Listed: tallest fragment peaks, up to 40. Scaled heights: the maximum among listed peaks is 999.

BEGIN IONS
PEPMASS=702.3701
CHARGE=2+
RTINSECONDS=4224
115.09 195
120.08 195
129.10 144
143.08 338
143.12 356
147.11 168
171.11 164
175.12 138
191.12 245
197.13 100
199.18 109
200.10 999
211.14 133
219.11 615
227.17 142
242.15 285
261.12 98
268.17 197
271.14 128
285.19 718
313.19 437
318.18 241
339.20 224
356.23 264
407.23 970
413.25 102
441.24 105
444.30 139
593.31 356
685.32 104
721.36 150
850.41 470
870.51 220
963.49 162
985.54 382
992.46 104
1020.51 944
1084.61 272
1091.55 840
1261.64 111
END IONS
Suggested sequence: AAGLAGIEQWPYK
Posterior probability: 99%
Close rivals: none in contention
Modifications: none; Precursor error: +0.8 ppm; Bond coverage: 10 of 12; Protein match: T-complex protein 1 subunit gamma (A0A7M6UMW5); Position in protein: 429-441; Precursor neutral mass: 1402.726 Da; Order taken from the database: P11-Y12
Ion assignments:
- 115.09: a(2)
- 129.10: y(1)-18
- 143.08: b(2)
- 143.12: int(GL-28)
- 147.11: y(1)
- 171.11: int(GL)
- 200.10: b(3)
- 242.15: int(AGL)
- 261.12: int(PY)
- 285.19: a(4)
- 313.19: b(4)
- 407.23: y(3)
- 413.25: a(6)
- 441.24: b(6)
- 593.31: y(4)
- 721.36: y(5)
- 850.41: y(6)
- 963.49: y(7)
- 1020.51: y(8)
- 1091.55: y(9)
- 1261.64: y(11)
Likely also present: AFVVDGQQIGLVR/2 at m/z 701.40, with y(1) 175.12, b(2) 219.11, b(3) 318.18, y(8) 870.51, y(9) 985.54, y(10) 1084.61

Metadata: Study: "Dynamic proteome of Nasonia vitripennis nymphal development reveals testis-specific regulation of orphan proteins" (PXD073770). Sample species: Nasonia vitripennis. Protease for the digest: trypsin. Tandem mass spectra were obtained on Q Exactive HF.